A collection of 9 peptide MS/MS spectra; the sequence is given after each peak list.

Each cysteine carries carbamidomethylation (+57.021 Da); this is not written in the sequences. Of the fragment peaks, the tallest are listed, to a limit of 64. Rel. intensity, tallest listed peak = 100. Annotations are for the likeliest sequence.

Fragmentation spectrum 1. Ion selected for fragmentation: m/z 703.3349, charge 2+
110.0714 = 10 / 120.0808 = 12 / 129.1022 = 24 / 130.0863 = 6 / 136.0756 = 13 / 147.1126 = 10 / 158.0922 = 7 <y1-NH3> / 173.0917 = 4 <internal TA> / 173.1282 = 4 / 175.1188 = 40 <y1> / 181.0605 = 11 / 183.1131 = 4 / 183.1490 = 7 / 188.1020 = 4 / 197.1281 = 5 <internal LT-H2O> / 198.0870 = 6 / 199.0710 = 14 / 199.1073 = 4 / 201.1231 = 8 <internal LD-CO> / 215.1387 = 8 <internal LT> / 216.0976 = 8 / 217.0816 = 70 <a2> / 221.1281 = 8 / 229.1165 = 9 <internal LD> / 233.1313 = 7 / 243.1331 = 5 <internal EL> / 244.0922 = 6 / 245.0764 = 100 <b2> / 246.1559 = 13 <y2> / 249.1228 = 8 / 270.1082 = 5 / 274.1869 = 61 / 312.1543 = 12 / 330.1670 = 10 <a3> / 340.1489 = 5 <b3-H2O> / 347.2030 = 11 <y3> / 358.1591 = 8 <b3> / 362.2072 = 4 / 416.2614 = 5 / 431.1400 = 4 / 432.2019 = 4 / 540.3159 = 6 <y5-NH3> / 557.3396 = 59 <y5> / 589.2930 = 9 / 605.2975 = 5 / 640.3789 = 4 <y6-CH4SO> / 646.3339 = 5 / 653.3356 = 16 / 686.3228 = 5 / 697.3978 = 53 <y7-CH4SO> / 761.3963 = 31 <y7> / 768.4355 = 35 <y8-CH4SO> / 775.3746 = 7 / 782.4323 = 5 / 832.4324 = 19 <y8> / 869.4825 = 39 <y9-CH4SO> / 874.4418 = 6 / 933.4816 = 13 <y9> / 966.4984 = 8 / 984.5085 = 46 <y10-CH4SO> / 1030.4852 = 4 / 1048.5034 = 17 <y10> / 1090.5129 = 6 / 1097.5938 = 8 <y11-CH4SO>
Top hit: DELDTAGM(ox)PLTAR [very strong, 99%]
PTMs: oxidation on M8 | Bonds covered: 9 of 12 | Observed mass: 1404.655 Da

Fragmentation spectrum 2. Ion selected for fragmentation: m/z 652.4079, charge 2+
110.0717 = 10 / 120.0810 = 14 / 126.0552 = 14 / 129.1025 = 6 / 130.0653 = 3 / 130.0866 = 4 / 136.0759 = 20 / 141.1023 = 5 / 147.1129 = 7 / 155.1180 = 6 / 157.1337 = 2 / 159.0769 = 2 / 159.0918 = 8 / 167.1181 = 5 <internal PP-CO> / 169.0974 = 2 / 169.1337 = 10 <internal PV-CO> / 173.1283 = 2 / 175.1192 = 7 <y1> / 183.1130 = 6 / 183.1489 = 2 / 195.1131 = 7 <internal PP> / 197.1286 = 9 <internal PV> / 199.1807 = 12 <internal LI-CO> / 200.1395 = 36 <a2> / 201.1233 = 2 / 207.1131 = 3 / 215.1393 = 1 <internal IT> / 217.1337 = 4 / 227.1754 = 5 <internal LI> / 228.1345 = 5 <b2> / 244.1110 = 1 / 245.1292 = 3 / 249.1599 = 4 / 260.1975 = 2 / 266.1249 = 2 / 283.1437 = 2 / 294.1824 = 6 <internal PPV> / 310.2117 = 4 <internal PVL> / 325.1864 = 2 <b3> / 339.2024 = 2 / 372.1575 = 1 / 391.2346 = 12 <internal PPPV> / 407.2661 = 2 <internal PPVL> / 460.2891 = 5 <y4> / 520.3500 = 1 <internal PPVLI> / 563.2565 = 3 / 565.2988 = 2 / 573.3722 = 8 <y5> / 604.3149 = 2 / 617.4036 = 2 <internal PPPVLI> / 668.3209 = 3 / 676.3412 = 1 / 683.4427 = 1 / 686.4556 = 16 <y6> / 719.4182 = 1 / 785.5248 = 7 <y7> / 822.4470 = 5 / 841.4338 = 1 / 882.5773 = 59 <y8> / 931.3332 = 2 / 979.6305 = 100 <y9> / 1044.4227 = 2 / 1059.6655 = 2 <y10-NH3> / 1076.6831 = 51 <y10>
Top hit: NIPPPVLITIAR [very strong, 99%]
PTMs: none | Bonds covered: 8 of 11 | Observed mass: 1302.801 Da

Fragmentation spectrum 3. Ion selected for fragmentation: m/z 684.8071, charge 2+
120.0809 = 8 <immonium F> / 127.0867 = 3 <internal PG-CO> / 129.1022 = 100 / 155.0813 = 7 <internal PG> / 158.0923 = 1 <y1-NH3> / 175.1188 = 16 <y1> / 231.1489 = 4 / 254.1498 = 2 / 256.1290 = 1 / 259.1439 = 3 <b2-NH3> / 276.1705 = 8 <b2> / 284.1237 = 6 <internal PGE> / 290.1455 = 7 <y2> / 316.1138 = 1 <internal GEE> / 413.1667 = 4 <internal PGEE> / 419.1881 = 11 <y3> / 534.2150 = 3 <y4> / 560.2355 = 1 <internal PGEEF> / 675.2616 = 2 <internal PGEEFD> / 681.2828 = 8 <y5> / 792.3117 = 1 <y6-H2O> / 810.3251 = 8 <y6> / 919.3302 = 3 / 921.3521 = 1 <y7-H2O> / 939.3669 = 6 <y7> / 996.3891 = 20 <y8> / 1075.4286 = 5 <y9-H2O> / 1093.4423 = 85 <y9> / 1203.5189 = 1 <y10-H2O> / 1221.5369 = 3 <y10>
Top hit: FKPGEEFDEDR [very strong, 99%]
PTMs: none | Bonds covered: 10 of 10 | Observed mass: 1367.600 Da

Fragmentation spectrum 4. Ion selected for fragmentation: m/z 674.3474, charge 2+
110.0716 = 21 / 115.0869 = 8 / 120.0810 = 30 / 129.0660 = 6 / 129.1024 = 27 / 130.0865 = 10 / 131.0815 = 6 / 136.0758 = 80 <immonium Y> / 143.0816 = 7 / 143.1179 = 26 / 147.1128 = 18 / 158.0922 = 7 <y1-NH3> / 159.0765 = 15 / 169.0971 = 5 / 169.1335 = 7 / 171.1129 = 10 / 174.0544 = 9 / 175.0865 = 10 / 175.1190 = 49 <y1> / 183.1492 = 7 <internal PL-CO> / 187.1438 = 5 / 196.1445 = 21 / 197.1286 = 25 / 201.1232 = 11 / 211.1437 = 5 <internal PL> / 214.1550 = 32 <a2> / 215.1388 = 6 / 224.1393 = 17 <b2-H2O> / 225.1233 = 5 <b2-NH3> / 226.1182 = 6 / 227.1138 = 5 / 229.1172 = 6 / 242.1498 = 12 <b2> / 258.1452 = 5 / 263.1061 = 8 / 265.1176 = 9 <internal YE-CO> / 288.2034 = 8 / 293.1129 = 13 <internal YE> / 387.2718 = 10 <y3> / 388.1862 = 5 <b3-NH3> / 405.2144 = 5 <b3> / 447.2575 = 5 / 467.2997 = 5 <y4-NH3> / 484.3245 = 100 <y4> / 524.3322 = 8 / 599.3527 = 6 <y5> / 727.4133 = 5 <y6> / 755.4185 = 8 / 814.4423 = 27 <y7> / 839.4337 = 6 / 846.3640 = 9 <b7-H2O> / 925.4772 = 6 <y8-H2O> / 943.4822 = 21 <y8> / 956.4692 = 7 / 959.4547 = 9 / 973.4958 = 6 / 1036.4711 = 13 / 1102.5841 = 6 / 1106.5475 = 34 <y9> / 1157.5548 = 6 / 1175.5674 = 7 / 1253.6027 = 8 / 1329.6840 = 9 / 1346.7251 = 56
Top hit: QLYESQDPLVR [very strong, 99%]
PTMs: none | Bonds covered: 8 of 10 | Observed mass: 1346.680 Da

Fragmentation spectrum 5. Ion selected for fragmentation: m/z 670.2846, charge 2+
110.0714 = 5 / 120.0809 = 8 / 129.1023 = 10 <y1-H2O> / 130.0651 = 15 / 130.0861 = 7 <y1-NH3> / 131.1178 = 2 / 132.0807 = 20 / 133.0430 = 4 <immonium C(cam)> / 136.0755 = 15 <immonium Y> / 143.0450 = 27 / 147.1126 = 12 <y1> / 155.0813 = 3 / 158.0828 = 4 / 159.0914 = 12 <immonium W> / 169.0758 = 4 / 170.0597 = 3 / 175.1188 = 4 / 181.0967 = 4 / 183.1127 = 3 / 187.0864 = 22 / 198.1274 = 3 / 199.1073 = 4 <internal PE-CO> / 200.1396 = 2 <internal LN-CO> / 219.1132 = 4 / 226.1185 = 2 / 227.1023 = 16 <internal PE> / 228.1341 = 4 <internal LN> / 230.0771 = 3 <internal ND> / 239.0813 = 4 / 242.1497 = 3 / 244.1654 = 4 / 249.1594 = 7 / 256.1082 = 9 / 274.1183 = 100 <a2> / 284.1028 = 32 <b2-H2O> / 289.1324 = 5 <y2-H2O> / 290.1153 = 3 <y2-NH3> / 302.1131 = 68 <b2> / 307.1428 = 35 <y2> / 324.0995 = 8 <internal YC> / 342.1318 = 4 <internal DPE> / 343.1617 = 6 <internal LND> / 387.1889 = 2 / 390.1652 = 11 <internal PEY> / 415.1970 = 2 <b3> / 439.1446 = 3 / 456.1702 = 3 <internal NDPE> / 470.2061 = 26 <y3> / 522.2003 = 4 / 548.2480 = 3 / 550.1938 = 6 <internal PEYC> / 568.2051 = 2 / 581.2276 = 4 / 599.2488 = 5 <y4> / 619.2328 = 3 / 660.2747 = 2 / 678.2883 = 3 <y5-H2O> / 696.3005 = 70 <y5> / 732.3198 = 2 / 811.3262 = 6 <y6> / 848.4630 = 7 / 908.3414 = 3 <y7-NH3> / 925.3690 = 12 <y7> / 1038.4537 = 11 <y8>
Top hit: DWLNDPEYCK [very strong, 99%]
PTMs: only the fixed ones | Bonds covered: 8 of 9 | Observed mass: 1338.555 Da

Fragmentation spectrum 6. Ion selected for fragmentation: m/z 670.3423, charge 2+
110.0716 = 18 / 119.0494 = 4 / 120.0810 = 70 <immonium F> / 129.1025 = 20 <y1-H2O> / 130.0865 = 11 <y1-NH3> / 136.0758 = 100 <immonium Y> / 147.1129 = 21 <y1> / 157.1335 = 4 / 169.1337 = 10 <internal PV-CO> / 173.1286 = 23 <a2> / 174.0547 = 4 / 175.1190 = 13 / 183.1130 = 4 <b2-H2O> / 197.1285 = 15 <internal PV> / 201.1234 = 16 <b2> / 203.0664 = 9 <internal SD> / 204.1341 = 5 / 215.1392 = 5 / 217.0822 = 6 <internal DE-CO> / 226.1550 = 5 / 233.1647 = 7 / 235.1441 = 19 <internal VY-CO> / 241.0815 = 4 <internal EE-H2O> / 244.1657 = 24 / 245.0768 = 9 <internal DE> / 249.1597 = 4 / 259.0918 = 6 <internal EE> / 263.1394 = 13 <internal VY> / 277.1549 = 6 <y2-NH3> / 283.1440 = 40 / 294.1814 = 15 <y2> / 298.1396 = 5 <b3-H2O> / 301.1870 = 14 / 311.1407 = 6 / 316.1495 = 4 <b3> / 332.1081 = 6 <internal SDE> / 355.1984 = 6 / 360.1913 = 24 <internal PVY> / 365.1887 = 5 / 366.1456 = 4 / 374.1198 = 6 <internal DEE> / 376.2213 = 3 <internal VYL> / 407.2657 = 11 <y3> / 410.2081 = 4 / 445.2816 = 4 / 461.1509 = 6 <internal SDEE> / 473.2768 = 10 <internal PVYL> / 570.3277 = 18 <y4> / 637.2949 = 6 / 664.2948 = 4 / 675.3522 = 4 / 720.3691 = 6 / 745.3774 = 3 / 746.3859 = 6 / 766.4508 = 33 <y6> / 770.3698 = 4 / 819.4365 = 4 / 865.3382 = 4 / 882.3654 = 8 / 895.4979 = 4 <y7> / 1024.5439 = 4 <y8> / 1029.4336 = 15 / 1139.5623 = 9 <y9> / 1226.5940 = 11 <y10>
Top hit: ISDEEPVYLFK [very strong, 99%]
PTMs: none | Bonds covered: 9 of 10 | Observed mass: 1338.670 Da

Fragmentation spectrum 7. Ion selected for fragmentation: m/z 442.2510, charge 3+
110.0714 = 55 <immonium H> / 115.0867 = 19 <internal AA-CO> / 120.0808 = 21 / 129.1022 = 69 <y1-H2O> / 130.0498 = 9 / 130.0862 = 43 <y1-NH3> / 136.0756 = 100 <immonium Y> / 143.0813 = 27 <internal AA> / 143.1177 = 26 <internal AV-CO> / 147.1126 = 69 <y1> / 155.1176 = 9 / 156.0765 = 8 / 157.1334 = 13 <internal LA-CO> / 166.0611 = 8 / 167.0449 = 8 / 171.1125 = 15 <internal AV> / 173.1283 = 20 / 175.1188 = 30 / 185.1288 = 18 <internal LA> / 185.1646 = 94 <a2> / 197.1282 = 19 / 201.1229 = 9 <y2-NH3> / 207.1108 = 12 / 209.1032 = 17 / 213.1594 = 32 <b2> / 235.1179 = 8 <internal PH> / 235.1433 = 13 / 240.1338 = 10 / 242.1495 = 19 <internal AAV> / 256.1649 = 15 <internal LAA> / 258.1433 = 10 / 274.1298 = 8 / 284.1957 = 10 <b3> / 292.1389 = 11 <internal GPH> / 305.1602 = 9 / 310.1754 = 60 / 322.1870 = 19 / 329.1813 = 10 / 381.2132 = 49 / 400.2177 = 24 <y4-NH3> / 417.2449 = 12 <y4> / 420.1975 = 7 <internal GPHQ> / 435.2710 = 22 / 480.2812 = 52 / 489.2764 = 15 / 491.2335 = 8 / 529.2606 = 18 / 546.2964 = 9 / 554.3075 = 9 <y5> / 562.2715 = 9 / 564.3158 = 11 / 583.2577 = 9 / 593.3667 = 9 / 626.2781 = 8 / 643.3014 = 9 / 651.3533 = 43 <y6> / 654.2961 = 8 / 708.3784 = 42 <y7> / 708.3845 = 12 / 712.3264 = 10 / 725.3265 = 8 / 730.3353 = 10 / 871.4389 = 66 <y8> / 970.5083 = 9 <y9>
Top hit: VLAAVYGPHQAAK [very strong, 99%]
PTMs: none | Bonds covered: 9 of 12 | Observed mass: 1323.731 Da

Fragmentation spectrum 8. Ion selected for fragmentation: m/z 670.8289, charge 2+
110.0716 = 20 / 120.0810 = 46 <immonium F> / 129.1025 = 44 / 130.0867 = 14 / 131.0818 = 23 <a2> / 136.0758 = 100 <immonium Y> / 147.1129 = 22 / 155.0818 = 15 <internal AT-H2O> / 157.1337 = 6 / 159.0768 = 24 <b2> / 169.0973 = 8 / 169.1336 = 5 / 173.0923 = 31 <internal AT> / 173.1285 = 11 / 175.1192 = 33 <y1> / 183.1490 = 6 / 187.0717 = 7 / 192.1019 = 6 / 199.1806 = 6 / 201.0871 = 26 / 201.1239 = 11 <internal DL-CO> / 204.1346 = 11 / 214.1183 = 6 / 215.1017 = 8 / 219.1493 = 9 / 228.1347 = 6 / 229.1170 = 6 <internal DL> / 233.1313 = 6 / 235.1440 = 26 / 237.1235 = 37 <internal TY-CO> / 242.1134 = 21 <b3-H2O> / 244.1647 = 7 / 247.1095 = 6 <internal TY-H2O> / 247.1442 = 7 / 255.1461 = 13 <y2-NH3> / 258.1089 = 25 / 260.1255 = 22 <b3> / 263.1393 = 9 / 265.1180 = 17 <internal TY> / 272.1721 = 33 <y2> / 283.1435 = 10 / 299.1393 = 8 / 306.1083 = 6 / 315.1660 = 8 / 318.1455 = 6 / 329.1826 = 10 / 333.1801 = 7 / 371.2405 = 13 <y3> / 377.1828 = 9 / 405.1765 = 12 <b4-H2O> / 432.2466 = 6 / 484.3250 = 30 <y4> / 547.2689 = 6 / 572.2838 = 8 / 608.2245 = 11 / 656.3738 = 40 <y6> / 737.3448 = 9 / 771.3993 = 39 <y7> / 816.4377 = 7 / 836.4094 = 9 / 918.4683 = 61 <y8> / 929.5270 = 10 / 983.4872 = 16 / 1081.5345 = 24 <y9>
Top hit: SATYFDGDLVPR [very strong, 99%]
PTMs: none | Bonds covered: 9 of 11 | Observed mass: 1339.643 Da

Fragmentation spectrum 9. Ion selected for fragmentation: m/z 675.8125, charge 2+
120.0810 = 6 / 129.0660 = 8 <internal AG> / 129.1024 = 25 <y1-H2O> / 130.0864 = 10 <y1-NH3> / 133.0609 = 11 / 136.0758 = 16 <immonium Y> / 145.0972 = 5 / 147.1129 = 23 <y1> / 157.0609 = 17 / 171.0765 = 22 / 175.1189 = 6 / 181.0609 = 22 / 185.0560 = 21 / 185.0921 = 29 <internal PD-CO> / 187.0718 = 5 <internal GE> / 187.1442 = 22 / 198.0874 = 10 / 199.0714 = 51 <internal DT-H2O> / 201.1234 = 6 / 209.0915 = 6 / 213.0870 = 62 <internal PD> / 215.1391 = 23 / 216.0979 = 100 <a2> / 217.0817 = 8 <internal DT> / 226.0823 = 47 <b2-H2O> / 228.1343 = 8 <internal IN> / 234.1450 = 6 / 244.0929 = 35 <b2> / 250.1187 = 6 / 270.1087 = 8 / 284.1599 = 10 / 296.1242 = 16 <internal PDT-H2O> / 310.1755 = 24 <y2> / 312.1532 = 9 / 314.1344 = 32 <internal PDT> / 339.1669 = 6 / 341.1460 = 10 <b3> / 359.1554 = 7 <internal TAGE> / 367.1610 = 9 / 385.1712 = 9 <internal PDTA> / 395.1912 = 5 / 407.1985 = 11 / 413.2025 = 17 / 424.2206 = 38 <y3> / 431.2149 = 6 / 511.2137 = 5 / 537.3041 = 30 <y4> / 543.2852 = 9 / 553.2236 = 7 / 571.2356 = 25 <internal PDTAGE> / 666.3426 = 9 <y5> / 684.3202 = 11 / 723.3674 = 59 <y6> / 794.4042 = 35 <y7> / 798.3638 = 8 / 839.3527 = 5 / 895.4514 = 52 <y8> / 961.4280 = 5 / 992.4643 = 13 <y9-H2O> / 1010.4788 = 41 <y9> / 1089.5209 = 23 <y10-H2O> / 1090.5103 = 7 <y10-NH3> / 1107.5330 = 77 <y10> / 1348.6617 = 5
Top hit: NEPDTAGEINYK [very strong, 99%]
PTMs: none | Bonds covered: 10 of 11 | Observed mass: 1349.610 Da

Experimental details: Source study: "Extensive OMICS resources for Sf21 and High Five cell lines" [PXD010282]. Organisms in this study: Spodoptera frugiperda and Trichoplusia ni. The digestion used trypsin. Multiply charged fragments may be listed at their singly charged m/z, since the data were charge-deconvoluted.